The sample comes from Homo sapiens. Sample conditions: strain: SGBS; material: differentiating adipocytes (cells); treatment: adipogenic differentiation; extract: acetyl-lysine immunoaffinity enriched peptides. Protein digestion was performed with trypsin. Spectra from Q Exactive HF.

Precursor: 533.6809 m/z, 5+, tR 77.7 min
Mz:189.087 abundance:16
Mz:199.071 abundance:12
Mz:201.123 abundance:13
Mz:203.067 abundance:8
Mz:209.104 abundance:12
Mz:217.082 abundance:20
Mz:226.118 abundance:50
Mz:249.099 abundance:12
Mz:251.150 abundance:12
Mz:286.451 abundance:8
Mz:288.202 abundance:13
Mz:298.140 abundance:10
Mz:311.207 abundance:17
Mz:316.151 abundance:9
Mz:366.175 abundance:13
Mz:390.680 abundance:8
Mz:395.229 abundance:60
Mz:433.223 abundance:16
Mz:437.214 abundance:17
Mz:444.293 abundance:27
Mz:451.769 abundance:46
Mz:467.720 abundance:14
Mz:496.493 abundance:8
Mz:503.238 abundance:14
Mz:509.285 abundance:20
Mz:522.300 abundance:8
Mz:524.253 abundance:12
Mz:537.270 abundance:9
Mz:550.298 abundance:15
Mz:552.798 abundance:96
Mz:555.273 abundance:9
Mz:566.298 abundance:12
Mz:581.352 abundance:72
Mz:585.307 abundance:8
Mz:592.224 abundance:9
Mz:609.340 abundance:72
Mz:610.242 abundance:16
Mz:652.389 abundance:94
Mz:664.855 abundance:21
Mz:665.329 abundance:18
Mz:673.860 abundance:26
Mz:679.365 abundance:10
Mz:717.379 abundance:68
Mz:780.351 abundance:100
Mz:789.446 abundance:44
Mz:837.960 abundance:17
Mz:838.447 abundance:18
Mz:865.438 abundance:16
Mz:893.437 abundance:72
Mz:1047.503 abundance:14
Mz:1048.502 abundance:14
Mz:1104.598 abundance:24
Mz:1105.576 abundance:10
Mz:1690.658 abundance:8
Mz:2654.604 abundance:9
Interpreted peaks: 288.202: y2, 444.293: y3, 581.352: y4, 652.389: y5, 789.446: y6, 395.229: y6++, 451.769: y7++, 509.285: y8++, 1104.598: y9, 552.798: y9++, 609.340: y10++, 673.860: y11++, 717.379: y12++, 437.214: b4, 550.298: b5, 665.329: b6, 780.351: b7, 390.680: b7++, 893.437: b8, 1047.503: b10, 524.253: b10++, 664.855: y11-H2O++, 1105.576: y20-H2O++, 522.300: a5, 865.438: a8, 189.087: internal-SE-CO, 199.071: internal-SE-H2O, 201.123: internal-LS, 203.067: internal-SD, 209.104: internal-HA, 217.082: internal-SE, 226.118: internal-PGA, 251.150: internal-HL, 298.140: internal-LSD-H2O, 316.151: internal-LSD, 366.175: internal-VEH, 555.273: internal-PGALSE, 1048.502: b10 M+1
First choice: AVEHLDDLPGALSELSDLHAHK[Formyl]LR
P(correct): 90%
Monoisotopic mass: 2663.3667 Da
Precursor mass error: +0.5 ppm
Cleavages seen: 17 of 23
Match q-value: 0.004
Species: Bos taurus
Residues the ladder does not order: A1-H4, P9-G10, A11-L12, L23-R24